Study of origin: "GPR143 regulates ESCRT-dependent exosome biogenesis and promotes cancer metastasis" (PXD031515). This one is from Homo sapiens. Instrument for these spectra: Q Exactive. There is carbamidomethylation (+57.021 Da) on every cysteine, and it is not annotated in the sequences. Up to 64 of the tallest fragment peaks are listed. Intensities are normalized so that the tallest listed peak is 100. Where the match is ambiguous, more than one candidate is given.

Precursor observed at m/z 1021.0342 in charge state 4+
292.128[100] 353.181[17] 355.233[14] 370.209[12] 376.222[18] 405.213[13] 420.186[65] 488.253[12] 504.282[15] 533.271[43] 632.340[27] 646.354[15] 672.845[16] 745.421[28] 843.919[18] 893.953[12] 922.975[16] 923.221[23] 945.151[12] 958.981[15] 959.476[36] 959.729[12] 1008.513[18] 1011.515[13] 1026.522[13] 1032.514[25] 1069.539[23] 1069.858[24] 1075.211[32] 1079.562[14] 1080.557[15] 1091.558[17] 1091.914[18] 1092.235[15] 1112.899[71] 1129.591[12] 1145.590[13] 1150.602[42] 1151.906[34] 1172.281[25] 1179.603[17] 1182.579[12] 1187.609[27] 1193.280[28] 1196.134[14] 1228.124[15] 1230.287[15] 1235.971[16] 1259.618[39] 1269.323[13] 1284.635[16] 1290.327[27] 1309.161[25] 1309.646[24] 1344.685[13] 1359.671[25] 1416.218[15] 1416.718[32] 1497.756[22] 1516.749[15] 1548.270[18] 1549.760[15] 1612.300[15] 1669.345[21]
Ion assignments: 1079.56 (y8+); 1344.69 (y10+ +HQ); 672.85 (y10++); 1516.75 (y12+ +GD); 843.92 (y14++ +GL); 958.98 (y16++ +MV); 1008.51 (y17++ +V); 1179.60 (y20++ +KDV); 1259.62 (y21++ +C); 1309.16 (y22++ +V); 1359.67 (y23++ +T); 1416.22 (y24++ +L); 1497.76 (y25++ +Y); 1548.27 (y26++ +T); 1032.51 (y26+++); 1612.30 (y27++ +Q); 1075.21 (y27+++); 1112.90 (y28+++ +I); 1150.60 (y29+++ +I); 1193.28 (y30+++ +Q); 1235.97 (y31+++ +Q); 1290.33 (y32+++ +Y); 376.22 (b3+ +VIY); 504.28 (b4+ +Q); 632.34 (b5+ +Q); 745.42 (b6+ +I); 292.13 (internal YQ); 355.23 (internal QII); 370.21 (internal QQI); 405.21 (internal IYQ); 420.19 (internal YQQ); 533.27 (internal IYQQ); 1080.56 (y8+ M+1); 1309.65 (y22++ M+1); 1416.72 (y24++ M+1)
Proposed peptide: VIYQQIIQTYLTVCKDVVMVGLGDHQFQM(+15.99)QLLQR
Reliability: 99%
Chemical formula: C182H294N48O52S3
Calculated monoisotopic mass: 4080.0999 Da
Bond coverage: 19 of 33
Taxon: Homo sapiens
Residues the ladder does not order: V1-I2, K15-V17, M19-V20, G21-L22, G23-D24, H25-Q26, F27-R34